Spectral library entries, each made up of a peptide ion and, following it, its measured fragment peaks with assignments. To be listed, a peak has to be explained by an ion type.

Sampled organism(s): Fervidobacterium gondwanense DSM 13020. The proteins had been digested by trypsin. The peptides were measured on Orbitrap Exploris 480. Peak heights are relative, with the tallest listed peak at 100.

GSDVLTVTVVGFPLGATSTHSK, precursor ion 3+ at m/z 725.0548
120.0809 / 17 <imm F>
127.0503 / 13 <b2-H2O>
173.1291 / 21 <internal TV-CO>
201.1232 / 22 <internal TV>
242.0772 / 41 <b3-H2O>
260.0874 / 51 <b3>
284.1616 / 16 <internal TVT-H2O>
302.1707 / 12 <internal TVT>
331.1610 / 29 <a4>
359.1556 / 26 <b4>
401.2403 / 15 <internal TVTV>
472.2405 / 16 <b5>
499.7679 / 49 <y10^2+>
660.3283 / 18 <y6>
731.3664 / 16 <y7>
788.3860 / 48 <y8>
901.4689 / 21 <y9>
998.5238 / 100 <y10>
1145.5922 / 16 <y11>
1202.6110 / 52 <y12>
1301.6858 / 27 <y13>
Confidence in the match: confident

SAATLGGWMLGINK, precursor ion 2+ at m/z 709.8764
129.1025 / 11 <y1-H2O>
131.0814 / 33 <a2>
145.0970 / 7 <internal AT-CO>
147.1127 / 4 <y1>
155.0812 / 6 <internal AT-H2O>
159.0764 / 68 <b2>
159.0912 / 5 <imm W>
173.0923 / 14 <internal AT>
187.1445 / 21 <internal TL-CO>
197.1275 / 3 <internal TL-H2O>
215.1389 / 6 <internal TL>
230.1133 / 38 <b3>
244.1307 / 11 <y2-NH3>
261.1559 / 38 <y2>
285.1559 / 6 <internal GIN>
301.1298 / 7 <internal GGW>
303.1649 / 4 <a4>
313.1503 / 45 <b4-H2O>
331.1612 / 26 <b4>
374.2404 / 9 <y3>
375.1471 / 3 <internal GWM>
398.2412 / 10 <internal LGIN>
416.2509 / 5 <a5>
426.2362 / 11 <b5-H2O>
431.2608 / 44 <y4>
432.1727 / 5 <internal GGWM>
444.2425 / 5 <b5>
483.2592 / 5 <b6-H2O>
540.2744 / 3 <b7-H2O>
544.3457 / 22 <y5>
675.3863 / 20 <y6>
744.3599 / 4 <b8>
861.4637 / 10 <y7>
918.4855 / 21 <y8>
958.4902 / 3 <y9-NH3>
975.5082 / 100 <y9>
1088.5922 / 29 <y10>
1189.6368 / 16 <y11>
1260.6835 / 6 <y12>
Confidence in the match: confident

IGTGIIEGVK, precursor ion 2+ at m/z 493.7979
143.1177 / 25 <a2>
147.1129 / 36 <y1>
428.2504 / 44 <y9-H2O^2+>
545.3250 / 40 <y5>
715.4396 / 38 <y7>
816.4801 / 40 <y8>
855.5004 / 33 <y9-H2O>
873.5036 / 100 <y9>
Confidence in the match: confident